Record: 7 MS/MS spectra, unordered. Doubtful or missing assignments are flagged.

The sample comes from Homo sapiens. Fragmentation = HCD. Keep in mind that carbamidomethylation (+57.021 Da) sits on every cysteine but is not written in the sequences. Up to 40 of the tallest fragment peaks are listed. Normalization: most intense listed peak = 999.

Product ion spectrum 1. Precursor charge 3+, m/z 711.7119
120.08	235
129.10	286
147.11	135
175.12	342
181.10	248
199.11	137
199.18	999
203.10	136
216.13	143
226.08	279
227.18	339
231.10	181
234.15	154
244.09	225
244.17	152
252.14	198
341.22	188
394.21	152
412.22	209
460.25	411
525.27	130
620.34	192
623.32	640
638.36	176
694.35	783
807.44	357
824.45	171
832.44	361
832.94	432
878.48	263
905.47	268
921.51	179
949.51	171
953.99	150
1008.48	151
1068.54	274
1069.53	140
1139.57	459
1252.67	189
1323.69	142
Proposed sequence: IINEPTAAAIAYGLDKKGCAG
Certainty: probable
Not ruled out: none found
PTMs: only the fixed ones
Share of listed intensity explained: 35%
Species: Homo sapiens
Precursor neutral mass: 2132.114 Da
Fragment annotation:
a2 199.18
y11 1139.57
y17 2+ 13C 832.94
y17 2+ 832.44
b2 227.18
y10 1068.54
y9 905.47
y12 1252.67
b3 341.22
y19 2+ 953.99
y13 1323.69

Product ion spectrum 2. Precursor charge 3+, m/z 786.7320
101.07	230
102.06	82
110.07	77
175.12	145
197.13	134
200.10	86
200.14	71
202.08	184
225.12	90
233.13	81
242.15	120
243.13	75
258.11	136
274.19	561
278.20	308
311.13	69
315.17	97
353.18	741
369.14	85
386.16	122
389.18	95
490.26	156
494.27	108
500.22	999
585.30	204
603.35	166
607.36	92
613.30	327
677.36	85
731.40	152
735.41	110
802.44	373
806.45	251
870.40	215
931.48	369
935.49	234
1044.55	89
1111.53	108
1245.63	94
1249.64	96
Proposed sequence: Q(deam)LQMIQEQISNLEAQITDVR
Certainty: possible
Not ruled out: QLQMIQEQ(deam)ISNLEAQITDVR, unlikely; QLQMIQ(deam)EQISNLEAQITDVR, unlikely; QLQ(deam)MIQEQISNLEAQITDVR, unlikely
These differ only in where the modification sits.
Species: Homo sapiens
Precursor neutral mass: 2357.174 Da
Fragment annotation, assuming the first:
b3-H2O 353.18
y2 274.19
y7 802.44
y8 931.48
imm(Q) 101.07
y5 603.35
y4 490.26
y6 731.40
y1 175.12
int QEQ 386.16
int ISN 315.17
y11 1245.63
b2-H2O 225.12
y9 1044.55
a1 102.06
b2 243.13

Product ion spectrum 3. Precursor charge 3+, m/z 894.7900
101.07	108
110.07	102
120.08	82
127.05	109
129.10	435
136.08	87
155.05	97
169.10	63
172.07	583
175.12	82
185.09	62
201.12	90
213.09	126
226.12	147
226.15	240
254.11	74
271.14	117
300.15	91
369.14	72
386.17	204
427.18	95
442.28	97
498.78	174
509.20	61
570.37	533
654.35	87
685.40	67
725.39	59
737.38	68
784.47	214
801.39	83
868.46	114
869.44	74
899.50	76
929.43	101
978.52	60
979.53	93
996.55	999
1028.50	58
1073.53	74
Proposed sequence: (ac)-DMDVSVPKVEGEMKVPDVDIRGPK
Certainty: possible
Not ruled out: none found
Precursor neutral mass: 2681.348 Da
Fragment annotation:
y9 996.55
y5 570.37
y1-H2O 129.10
y2-H2O 226.15
y7 784.47
y9 2+ 498.78
int PDVD 427.18
y9-NH3 979.53
y8 899.50
y6 685.40

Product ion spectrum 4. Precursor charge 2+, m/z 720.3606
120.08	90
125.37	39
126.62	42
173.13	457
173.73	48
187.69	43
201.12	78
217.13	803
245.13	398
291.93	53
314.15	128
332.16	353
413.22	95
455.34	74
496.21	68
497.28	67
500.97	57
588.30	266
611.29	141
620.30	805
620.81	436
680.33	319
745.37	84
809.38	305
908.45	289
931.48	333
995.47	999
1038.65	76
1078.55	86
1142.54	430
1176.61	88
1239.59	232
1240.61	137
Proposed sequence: SLPFSVEALM(ox)SDK
Certainty: confident
Not ruled out: none found
PTMs: oxidation on M10
Share of listed intensity explained: 83%
Species: Homo sapiens
Precursor neutral mass: 1438.707 Da
Fragment annotation:
y9 995.47
y11 2+ 620.30
int PF-CO 217.13
a2 173.13
y10 1142.54
int PF 245.13
int PFS 332.16
y9-CH4SO 931.48
y6 680.33
y7 809.38
y8 908.45
y11-CH4SO 2+ 588.30
y11 1239.59
y11-H2O 2+ 611.29
int PFS-H2O 314.15
imm(F) 120.08
y10-CH4SO 1078.55
b2 201.12
y4 496.21

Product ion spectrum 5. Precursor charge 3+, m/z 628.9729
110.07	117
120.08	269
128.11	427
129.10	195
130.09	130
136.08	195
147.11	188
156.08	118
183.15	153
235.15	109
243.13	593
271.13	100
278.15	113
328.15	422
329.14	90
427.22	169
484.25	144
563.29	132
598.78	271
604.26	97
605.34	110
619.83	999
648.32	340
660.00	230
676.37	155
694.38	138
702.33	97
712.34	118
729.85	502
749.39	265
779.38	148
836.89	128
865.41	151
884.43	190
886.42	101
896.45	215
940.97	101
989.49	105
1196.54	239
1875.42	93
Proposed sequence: (ac)-LGDVYVNDAFGTAHRAH
Certainty: confident
Not ruled out: none found
PTMs: acetylation on the N-terminus
Share of listed intensity explained: 50%
Precursor neutral mass: 1883.897 Da
Fragment annotation:
y13 2+ 729.85
a1 128.11
b3 328.15
y12 2+ 648.32
y11 2+ 598.78
imm(F) 120.08
y7 749.39
y11 1196.54
y8 896.45
imm(Y) 136.08
b4 427.22
b16 2+ 865.41
y14 2+ 779.38
y9 2+ 484.25
y15 2+ 836.89
y1 156.08
imm(H) 110.07
int VND 329.14

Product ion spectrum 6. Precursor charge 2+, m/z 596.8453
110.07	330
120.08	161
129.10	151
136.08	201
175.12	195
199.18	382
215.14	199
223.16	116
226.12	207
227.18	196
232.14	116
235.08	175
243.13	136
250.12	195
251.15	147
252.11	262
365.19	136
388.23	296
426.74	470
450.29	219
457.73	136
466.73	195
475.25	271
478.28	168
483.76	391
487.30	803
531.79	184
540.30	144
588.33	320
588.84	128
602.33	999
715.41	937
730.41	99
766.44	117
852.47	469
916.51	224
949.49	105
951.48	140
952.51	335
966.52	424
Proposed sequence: LLNHLDVGVGR
Certainty: confident
Not ruled out: none found
PTMs: none
Share of listed intensity explained: 74%
Species: Homo sapiens
Precursor neutral mass: 1191.676 Da
Fragment annotation:
y6 602.33
y7 715.41
y5 487.30
y8 2+ 426.74
y8 852.47
y9 966.52
y9 2+ 483.76
a2 199.18
imm(H) 110.07
precursor-NH3 2+ 588.33
y4 388.23
y9-NH3 2+ 475.25
int NH 252.11
a4 450.29
b2 227.18
y1 175.12
y10-NH3 2+ 531.79
b4 478.28
int HL 251.15
y10 2+ 540.30
int LNH 365.19
y2 232.14
int HL-CO 223.16
y9-NH3 949.49

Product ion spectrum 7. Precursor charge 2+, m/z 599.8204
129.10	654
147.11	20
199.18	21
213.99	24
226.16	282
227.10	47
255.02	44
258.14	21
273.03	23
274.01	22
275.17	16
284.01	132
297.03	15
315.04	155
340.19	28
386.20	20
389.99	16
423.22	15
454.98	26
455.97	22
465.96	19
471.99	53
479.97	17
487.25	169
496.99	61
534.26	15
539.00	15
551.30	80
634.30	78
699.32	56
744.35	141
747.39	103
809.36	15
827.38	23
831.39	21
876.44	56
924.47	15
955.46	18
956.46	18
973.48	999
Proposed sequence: PKPELTEEQK
Certainty: confident
Not ruled out: none found
PTMs: none
Share of listed intensity explained: 75%
Species: Homo sapiens
Precursor neutral mass: 1197.626 Da
Fragment annotation:
y8 973.48
y1-H2O 129.10
b2 226.16
y8 2+ 487.25
y6 747.39
y9 2+ 551.30
y5 634.30
int PELTEE 699.32
y7 876.44
int PE 227.10
int PEL 340.19
y2-NH3 258.14
y1 147.11
y3-H2O 386.20
y8-NH3 956.46
y8-H2O 955.46
y2 275.17
b8 924.47